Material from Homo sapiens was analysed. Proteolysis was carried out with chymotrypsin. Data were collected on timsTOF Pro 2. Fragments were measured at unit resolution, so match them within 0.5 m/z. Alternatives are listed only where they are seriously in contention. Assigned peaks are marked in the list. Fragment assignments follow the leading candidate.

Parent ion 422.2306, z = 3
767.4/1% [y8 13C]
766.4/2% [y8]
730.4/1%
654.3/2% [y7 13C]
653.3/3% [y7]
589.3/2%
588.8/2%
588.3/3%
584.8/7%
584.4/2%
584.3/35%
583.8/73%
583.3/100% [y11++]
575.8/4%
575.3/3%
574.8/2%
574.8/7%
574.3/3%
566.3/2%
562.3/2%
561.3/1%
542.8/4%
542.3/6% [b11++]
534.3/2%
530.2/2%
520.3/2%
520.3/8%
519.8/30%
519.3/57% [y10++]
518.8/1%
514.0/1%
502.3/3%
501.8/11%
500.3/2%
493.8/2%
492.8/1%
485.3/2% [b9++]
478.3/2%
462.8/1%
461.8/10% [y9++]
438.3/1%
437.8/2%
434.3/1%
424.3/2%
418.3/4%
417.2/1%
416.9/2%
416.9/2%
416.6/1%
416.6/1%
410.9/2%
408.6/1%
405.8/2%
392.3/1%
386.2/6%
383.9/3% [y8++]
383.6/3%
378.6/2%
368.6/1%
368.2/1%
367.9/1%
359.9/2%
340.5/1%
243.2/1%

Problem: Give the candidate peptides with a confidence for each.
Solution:
1. VKDRLGGRSGGY (0.99)